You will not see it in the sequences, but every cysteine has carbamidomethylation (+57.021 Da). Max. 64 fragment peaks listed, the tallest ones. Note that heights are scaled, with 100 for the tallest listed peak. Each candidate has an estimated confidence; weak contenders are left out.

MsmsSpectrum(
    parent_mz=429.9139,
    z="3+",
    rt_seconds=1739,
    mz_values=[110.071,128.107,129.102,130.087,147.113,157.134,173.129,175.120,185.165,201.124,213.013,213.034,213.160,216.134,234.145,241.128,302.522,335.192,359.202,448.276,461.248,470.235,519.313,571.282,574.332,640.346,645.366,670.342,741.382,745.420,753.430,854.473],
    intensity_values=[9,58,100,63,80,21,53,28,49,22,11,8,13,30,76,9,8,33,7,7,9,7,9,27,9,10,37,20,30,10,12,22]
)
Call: VTTRPDVALTSK
Assignment confidence: firm
Close rivals: -
Mods: none
Calculated monoisotopic mass: 1286.7194 Da
Explained intensity: 55%
Cleavages seen: 6 of 11
Neutral mass: 1286.720 Da
Order not shown by the fragments: V1-T2, T3-V7
Assignments: 129.10 [y1-H2O], 130.09 [y1-NH3], 147.11 [y1], 173.13 [a2], 201.12 [b2], 216.13 [y2-H2O], 234.15 [y2], 335.19 [y3], 359.20 [int TTR], 448.28 [y4], 470.24 [int TRPD], 519.31 [y5]

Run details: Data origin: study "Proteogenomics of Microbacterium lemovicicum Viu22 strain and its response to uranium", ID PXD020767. organism=Microbacterium sp. LEw-1055. Sample details: strain: Viu22. Digestion of the proteins employed trypsin. Acquisition instrument: Q Exactive HF.